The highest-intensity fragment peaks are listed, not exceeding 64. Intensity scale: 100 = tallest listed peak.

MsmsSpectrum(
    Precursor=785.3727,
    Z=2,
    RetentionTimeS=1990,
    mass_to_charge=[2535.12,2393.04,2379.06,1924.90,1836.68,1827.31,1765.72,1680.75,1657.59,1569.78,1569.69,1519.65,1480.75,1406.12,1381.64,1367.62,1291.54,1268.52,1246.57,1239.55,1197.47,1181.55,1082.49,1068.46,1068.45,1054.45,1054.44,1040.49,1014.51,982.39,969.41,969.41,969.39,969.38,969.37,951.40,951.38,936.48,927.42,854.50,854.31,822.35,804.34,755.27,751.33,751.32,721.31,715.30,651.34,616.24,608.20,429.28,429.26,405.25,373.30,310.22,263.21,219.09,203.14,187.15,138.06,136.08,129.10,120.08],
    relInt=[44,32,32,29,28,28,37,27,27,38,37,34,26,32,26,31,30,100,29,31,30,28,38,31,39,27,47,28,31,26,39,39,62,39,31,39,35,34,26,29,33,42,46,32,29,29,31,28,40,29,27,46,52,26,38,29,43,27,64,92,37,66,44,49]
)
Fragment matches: 136.08 -> imm Y | 187.15 -> a2 | 203.14 -> y2 | 751.32 -> b6 | 804.34 -> b7-H2O | 822.35 -> b7 | 951.38 -> b8-H2O | 969.39 -> b8 | 1068.45 -> b9 | 1268.52 -> b11 | 1367.62 -> b12
Candidate peptides:
#1 TIYDEEAM[Oxidation]VEAVAL (90%)
Modified residues: oxidation on M8 | Elemental formula: C68H108N14O26S | Theoretical neutral mass: 1568.7280 Da | Share of listed intensity explained: 26% | Cleavages seen: 6 of 13 | From protein: Pro-cathepsin H (CTSH, P09668) | Residues whose order the peaks leave open: T1-E6, E10-A11, A13-L14

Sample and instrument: Organism of origin: Homo sapiens. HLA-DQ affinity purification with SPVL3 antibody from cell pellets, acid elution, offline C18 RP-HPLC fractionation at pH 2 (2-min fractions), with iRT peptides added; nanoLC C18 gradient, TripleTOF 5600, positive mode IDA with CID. Conditions of this sample: run type: fraction series; strain: IHW09090; material: HLA-homozygous B lymphoblastoid cells; medium: RPMI with 15% fetal bovine serum and sodium pyruvate; extract: HLA-DQ-bound peptides (SPVL3 antibody affinity eluate); fraction: RP-HPLC fraction 23. The peptides were analyzed without enzymatic digestion. The mass spectrometer used for acquisition was TripleTOF 5600.